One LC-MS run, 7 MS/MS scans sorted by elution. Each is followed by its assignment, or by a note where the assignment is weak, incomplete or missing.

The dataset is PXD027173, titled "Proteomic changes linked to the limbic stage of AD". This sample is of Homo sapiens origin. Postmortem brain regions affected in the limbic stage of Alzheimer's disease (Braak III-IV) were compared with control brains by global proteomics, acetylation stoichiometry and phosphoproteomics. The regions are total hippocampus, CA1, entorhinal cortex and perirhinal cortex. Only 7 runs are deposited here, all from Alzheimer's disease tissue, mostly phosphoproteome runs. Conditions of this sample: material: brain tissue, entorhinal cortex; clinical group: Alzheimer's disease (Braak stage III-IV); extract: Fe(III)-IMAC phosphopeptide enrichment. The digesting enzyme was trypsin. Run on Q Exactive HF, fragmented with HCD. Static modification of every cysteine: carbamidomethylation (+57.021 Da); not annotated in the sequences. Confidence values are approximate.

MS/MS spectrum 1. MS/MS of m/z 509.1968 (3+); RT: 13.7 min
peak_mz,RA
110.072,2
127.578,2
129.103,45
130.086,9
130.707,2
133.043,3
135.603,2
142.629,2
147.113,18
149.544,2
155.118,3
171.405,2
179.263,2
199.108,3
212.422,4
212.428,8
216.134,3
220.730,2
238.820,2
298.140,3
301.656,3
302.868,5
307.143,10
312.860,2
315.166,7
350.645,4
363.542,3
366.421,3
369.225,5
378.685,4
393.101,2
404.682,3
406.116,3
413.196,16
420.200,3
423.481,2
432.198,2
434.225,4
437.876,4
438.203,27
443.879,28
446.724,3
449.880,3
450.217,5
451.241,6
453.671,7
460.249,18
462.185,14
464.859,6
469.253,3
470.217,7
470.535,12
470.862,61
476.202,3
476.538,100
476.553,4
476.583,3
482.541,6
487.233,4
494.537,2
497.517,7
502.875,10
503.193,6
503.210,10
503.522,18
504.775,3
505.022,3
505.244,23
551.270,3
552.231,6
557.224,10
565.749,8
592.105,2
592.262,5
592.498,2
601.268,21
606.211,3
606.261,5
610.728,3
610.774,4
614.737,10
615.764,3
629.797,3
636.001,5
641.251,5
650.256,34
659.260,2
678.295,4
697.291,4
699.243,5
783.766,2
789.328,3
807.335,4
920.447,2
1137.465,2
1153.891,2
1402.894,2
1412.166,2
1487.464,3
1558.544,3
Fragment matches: 147.113 -> y1+ +K, 307.143 -> y2+ +C, 505.244 -> y4+ +PT, 606.211 -> y9++, 699.243 -> y11++ +AD, 315.166 -> b3+ +KAD, 129.103 -> y1-H2O+, 130.086 -> y1-NH3+, 487.233 -> y4-H2O+, 557.224 -> y9-H3PO4++, 614.737 -> y10-H3PO4++, 650.256 -> y11-H3PO4++, 298.140 -> b3-NH3+, 378.685 -> b7-H3PO4++, 462.185 -> b8-H3PO4++, 641.251 -> b11-H3PO4++, 476.538 -> precursor-H3PO4+++, 503.193 -> precursor-H2O+++, 503.522 -> precursor-NH3+++, 133.043 -> Imm-C(cam)
Sequence: KADSRS(ph)ES(ph)PTCK
Probability: 60%
Runners-up: KADS(ph)RSES(ph)PTCK [40%]

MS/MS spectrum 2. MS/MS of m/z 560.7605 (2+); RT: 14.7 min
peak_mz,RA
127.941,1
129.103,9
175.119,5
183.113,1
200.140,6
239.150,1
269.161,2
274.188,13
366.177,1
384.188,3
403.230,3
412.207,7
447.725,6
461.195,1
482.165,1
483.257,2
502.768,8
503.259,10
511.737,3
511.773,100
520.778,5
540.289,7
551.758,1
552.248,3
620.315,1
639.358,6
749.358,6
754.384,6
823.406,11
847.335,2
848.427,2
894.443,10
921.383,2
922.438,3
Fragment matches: 175.119 -> y1+ +R, 274.188 -> y2+ +V, 403.230 -> y3+ +E, 540.289 -> y4+ +H, 639.358 -> y5+ +V, 754.384 -> y6+ +D, 921.383 -> y7+ +S(ph), 461.195 -> y7++, 200.140 -> b2+ +KA, 482.165 -> b4+ +S(ph)D, 847.335 -> b7+ +VHE, 823.406 -> y7-H3PO4+, 412.207 -> y7-H3PO4++, 894.443 -> y8-H3PO4+, 447.725 -> y8-H3PO4++, 183.113 -> b2-NH3+, 269.161 -> b3-H3PO4+, 384.188 -> b4-H3PO4+, 483.257 -> b5-H3PO4+, 620.315 -> b6-H3PO4+, 749.358 -> b7-H3PO4+, 848.427 -> b8-H3PO4+, 511.773 -> precursor-H3PO4++, 551.758 -> precursor-H2O++, 552.248 -> precursor-NH3++, 366.177 -> VHE internal
Sequence: KAS(ph)DVHEVR
Probability: 99%
Precursor error: -0.8 ppm

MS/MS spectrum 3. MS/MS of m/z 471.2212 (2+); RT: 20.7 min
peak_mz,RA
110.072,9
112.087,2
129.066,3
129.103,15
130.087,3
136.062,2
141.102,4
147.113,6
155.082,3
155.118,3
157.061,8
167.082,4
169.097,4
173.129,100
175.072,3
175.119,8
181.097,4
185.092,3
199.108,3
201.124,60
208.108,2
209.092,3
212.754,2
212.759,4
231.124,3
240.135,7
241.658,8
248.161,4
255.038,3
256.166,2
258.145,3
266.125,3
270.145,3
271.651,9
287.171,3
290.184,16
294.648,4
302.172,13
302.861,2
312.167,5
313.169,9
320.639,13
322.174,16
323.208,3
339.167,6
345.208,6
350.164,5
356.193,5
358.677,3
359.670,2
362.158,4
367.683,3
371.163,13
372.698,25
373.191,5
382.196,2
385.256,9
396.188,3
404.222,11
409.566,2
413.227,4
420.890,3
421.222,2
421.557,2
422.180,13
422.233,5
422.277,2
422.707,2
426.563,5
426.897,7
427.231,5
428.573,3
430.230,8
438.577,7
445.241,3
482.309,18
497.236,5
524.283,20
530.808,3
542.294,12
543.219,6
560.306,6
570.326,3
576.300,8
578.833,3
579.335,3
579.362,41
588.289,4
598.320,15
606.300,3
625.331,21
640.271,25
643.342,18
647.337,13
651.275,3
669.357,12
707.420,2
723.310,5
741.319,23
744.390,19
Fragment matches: 147.113 -> y1+ +K, 543.219 -> y5+, 640.271 -> y6+ +P, 320.639 -> y6++, 741.319 -> y7+ +T, 371.163 -> y7++, 201.124 -> b2+ +TV, 302.172 -> b3+ +T, 129.103 -> y1-H2O+, 130.087 -> y1-NH3+, 287.171 -> y3-H3PO4+, 445.241 -> y5-H3PO4+, 542.294 -> y6-H3PO4+, 271.651 -> y6-H3PO4++, 643.342 -> y7-H3PO4+, 723.310 -> y7-H2O+, 322.174 -> y7-H3PO4++, 362.158 -> y7-H2O++, 173.129 -> a2+, 422.233 -> precursor-H3PO4++, 270.145 -> TPA internal
Sequence: TVTPASS(ph)AK
Probability: 70%
Runners-up: TVTPAS(ph)SAK [25%]
Probably co-isolated: KTEAPAAPAAQETK, 3+, precursor 471.58. Ions: 248.161 -> y2+, 430.230 -> b4+, 576.300 -> y5+, 598.320 -> b6+, 647.337 -> y6+, 669.357 -> b7+, 744.390 -> y7+

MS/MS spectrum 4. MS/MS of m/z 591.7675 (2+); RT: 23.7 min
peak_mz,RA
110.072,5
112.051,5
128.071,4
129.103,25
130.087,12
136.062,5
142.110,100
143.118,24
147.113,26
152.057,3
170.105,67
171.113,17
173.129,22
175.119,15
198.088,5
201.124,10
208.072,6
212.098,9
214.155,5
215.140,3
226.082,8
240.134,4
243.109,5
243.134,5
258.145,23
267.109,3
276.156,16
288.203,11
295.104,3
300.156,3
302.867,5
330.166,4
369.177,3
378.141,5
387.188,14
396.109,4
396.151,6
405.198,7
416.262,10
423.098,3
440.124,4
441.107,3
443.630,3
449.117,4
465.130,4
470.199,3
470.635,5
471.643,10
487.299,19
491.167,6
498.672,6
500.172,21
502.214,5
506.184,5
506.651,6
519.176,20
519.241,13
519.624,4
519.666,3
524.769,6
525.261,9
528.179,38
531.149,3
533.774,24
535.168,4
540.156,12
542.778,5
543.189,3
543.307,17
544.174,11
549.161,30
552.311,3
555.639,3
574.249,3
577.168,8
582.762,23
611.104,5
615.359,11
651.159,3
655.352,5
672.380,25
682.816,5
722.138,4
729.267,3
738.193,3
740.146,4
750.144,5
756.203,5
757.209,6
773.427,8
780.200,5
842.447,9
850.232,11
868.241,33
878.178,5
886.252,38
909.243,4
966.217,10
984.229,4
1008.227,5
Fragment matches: 175.119 -> y1+ +R, 288.203 -> y2+ +I, 416.262 -> y3+ +Q, 487.299 -> y4+ +A, 615.359 -> y5+ +Q, 672.380 -> y6+ +G, 773.427 -> y7+ +T, 243.109 -> b2+ +QN, 655.352 -> y6-NH3+, 842.447 -> y8-H3PO4+, 226.082 -> b2-NH3+, 470.199 -> b5-H3PO4+, 542.778 -> precursor-H3PO4++, 582.762 -> precursor-H2O++
Sequence: QNS(ph)TGQAQIR
Probability: 90%
Precursor error: +1.2 ppm

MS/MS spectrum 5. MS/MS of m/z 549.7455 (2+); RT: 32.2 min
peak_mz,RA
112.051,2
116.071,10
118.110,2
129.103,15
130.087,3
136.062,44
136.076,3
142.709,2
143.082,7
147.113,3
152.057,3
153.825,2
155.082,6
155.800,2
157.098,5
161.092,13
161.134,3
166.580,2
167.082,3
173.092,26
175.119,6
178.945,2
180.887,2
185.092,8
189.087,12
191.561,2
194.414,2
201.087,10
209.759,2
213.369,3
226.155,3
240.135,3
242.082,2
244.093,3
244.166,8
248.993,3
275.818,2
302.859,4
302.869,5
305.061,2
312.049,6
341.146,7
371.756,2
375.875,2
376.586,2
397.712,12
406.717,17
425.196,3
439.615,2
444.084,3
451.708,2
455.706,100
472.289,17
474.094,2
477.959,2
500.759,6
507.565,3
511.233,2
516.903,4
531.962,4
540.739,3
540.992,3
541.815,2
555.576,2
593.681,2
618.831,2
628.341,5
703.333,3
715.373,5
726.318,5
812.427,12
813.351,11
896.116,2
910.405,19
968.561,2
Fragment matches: 175.119 -> y1+ +R, 472.289 -> y4+ +PSL, 726.318 -> y6+ +SS(ph), 813.351 -> y7+ +S, 910.405 -> y8+ +P, 455.706 -> y8++, 189.087 -> b2+ +ST, 628.341 -> y6-H3PO4+, 715.373 -> y7-H3PO4+, 812.427 -> y8-H3PO4+, 406.717 -> y8-H3PO4++, 161.092 -> a2+, 500.759 -> precursor-H3PO4++, 540.739 -> precursor-H2O++, 157.098 -> PS-CO internal, 167.082 -> PS-H2O internal, 185.092 -> PS internal
Sequence: STPSSS(ph)PSLR
Probability: 65%
Runners-up: STPSS(ph)SPSLR [30%]

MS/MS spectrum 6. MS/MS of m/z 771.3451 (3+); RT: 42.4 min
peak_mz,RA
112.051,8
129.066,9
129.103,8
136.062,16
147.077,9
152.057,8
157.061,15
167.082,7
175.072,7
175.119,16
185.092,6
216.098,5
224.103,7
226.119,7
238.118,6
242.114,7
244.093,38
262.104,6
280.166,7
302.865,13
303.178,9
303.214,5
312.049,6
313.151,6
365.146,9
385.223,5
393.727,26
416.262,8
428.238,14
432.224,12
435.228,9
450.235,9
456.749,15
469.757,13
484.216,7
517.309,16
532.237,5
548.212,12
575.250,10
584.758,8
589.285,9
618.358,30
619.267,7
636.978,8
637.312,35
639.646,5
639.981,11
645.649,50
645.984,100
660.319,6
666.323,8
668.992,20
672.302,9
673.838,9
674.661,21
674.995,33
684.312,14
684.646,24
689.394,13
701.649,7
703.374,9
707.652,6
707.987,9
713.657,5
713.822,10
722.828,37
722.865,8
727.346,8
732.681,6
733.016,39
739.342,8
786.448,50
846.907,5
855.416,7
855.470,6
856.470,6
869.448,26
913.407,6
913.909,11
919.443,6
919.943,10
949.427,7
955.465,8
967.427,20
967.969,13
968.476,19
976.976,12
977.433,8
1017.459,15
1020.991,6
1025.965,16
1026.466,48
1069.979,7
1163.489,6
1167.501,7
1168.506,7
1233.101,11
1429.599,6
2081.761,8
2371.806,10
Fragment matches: 175.119 -> y1+ +R, 303.178 -> y2+ +Q, 416.262 -> y3+ +L, 517.309 -> y4+ +T, 618.358 -> y5+ +T, 689.394 -> y6+ +A, 786.448 -> y7+ +P, 393.727 -> y7++, 913.407 -> y18++, 977.433 -> y20++ +GA, 1025.965 -> y21++ +P, 684.312 -> y21+++, 175.072 -> b2+ +SS, 262.104 -> b3+ +S, 855.470 -> y8-H3PO4+, 428.238 -> y8-H3PO4++, 976.976 -> y21-H3PO4++, 1017.459 -> y21-NH3++, 157.061 -> b2-H2O+, 244.093 -> b3-H2O+, 147.077 -> a2+, 224.103 -> SPG-H2O internal, 226.119 -> PGA internal, 242.114 -> SPG internal, 313.151 -> SPGA internal, 684.646 -> y21+++ iso1, 856.470 -> y8-H3PO4+ iso1, 913.909 -> y18++ iso1
Sequence: SSSPGAGGGHSTSTSTS(ph)PATTLQR
Probability: 90%
Precursor error: +2.5 ppm

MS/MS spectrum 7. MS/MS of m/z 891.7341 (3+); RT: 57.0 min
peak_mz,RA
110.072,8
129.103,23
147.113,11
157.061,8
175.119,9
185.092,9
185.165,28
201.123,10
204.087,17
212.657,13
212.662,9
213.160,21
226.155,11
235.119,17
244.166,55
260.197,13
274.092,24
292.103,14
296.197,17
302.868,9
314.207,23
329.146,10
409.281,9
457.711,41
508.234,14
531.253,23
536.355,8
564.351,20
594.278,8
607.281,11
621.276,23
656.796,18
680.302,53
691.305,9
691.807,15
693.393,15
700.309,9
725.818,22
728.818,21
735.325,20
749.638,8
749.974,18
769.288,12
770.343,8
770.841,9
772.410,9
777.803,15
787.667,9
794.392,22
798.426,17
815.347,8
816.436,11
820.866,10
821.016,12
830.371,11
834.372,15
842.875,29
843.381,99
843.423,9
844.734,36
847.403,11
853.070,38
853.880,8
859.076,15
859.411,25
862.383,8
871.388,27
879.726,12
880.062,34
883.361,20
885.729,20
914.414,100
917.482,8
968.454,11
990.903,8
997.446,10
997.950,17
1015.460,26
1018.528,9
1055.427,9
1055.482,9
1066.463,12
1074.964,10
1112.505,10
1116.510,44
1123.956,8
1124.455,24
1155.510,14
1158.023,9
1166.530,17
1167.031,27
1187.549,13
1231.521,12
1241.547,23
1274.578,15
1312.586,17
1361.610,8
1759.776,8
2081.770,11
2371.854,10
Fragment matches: 147.113 -> y1+ +K, 244.166 -> y2+ +P, 680.302 -> y6+, 914.414 -> y8+ +PH, 457.711 -> y8++, 1015.460 -> y9+ +T, 508.234 -> y9++, 1116.510 -> y10+ +T, 1187.549 -> y11+ +A, 594.278 -> y11++, 1274.578 -> y12+ +S, 1361.610 -> y13+ +S, 990.903 -> y19++, 1055.427 -> y20++ +E, 1123.956 -> y21++ +H, 821.016 -> y23+++ +TI, 213.160 -> b2+ +IV, 314.207 -> b3+ +T, 564.351 -> b5+ +IH, 693.393 -> b6+ +E, 968.454 -> b8+ +CD, 1055.482 -> b9+ +S, 1112.505 -> b10+ +G, 1241.547 -> b11+ +E, 621.276 -> b11++, 1312.586 -> b12+ +A, 656.796 -> b12++, 700.309 -> b13++ +S, 1759.776 -> b17+, 997.446 -> b19++ +PH, 129.103 -> y1-H2O+, 226.155 -> y2-H2O+, 816.436 -> y8-H3PO4+, 917.482 -> y9-H3PO4+, 1018.528 -> y10-H3PO4+, 1074.964 -> y21-H3PO4++, 296.197 -> b3-H2O+, 409.281 -> b4-H2O+, 691.305 -> b13-H2O++, 770.343 -> b15-H2O++, 820.866 -> b16-H2O++, 871.388 -> b17-H2O++, 1166.530 -> b23-H3PO4++, 185.165 -> a2+, 536.355 -> a5+, 859.076 -> precursor-H3PO4+++, 885.729 -> precursor-H2O+++, 201.123 -> VT internal, 235.119 -> PH internal, 110.072 -> Imm-H, 691.807 -> b13-H2O++ iso1, 770.841 -> b15-H2O++ iso1, 859.411 -> precursor-H3PO4+++ iso1, 997.950 -> b19++ iso1, 1167.031 -> b23-H3PO4++ iso1
Sequence: IVTIHECDSGEASSATTPHPATS(ph)PK
Probability: 90%
Runners-up: IVTIHECDSGEASSATTPHPAT(ph)SPK [5%]
Precursor error: +0.6 ppm